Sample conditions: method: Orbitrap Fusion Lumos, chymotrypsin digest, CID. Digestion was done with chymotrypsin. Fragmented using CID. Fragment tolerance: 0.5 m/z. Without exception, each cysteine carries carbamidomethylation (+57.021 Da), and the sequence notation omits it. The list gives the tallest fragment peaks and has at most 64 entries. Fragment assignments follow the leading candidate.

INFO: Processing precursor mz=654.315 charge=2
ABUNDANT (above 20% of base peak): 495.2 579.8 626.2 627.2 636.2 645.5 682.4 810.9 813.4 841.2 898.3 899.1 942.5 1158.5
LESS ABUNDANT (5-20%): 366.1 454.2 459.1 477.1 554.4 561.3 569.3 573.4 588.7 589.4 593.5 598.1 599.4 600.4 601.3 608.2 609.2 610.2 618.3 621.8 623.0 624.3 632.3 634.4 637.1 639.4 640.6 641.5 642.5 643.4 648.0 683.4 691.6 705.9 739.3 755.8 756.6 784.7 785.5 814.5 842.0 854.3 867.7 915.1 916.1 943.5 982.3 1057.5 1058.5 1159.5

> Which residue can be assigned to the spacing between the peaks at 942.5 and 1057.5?
The difference is 115.0, which corresponds to aspartate (D), residue mass 115.0.

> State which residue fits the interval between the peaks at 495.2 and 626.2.
Between the peaks lies a gap of 131.0, matching methionine (M), for which the residue mass is 131.0.

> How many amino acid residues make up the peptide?
Residues: 11.

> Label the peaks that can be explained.
645.5: p-H2O++, 626.2: y5, 682.4: b6, 813.4: b7, 942.5: b8, 495.2: y4, 1158.5: b10, 627.2: y5 isotope, 683.4: b6 isotope, 814.5: b7 isotope, 608.2: y5-H2O, 1057.5: b9, 477.1: y4-H2O, 854.3: y7, 1159.5: b10 isotope, 366.1: y3, 982.3: y8, 943.5: b8 isotope, 569.3: b5, 454.2: b4, 739.3: y6, 1058.5: b9 isotope, 785.5: a7, 609.2: y5-H2O isotope

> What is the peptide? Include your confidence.
LLVQDIMEDTM (prob. 0.99)

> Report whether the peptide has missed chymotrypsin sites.
The chain stayed uncut after L1 and L2, which makes 2.

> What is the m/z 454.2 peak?
The peak at m/z 454.2 is b4: the first 4 residues (LLVQ), charge 1+.

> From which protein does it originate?
Macrophage colony-stimulating factor 1 (CSF1, P09603), residues 87 to 97.